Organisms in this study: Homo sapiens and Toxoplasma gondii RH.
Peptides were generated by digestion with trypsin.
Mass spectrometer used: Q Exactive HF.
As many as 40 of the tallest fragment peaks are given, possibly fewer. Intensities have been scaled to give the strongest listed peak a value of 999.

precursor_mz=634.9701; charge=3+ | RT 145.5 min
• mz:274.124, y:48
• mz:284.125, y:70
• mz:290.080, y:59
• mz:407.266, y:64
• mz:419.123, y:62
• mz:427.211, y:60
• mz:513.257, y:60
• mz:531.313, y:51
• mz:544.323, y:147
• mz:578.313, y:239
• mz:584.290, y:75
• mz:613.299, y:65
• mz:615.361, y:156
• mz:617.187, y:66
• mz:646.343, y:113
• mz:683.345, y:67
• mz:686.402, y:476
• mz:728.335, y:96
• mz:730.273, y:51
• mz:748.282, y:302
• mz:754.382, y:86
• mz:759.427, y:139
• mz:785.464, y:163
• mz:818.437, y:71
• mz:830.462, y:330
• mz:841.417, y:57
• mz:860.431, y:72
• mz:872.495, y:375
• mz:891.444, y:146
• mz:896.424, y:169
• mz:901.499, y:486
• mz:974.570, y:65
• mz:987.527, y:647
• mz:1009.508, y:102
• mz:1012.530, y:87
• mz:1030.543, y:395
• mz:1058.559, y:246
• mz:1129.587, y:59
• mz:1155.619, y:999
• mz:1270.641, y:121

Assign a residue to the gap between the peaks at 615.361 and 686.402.
The peaks are 71.041 apart, matching alanine (A) with residue mass 71.037.

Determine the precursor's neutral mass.
That works out to 1901.888 Da: (m/z − 1.00728) × 3.

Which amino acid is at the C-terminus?
Lysine, K.

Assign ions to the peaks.
407.27 (y3 +FLK) | 544.32 (y4 +H) | 615.36 (y5 +A) | 686.40 (y6 +A) | 785.46 (y7 +V) | 872.50 (y8 +S) | 987.53 (y9 +D) | 1058.56 (y10 +A) | 1155.62 (y11 +P) | 578.31 (y11(2+)) | 1270.64 (y12 +D) | 274.12 (b2 +IC(cam)) | 748.28 (b6) | 730.27 (b6-18) | 284.13 (DPA internal) | 290.08 (C(cam)E internal) | 419.12 (C(cam)EE internal) | 427.21 (AAHF internal)

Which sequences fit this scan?
  IC(cam)EETDPADSVAAHFLK | 99%
Looks chimeric with: DFIHAYIEMK, 2+, precursor 633.81. Ions: 683.35 (y5) | 754.38 (y6) | 860.43 (b7) | 891.44 (y7)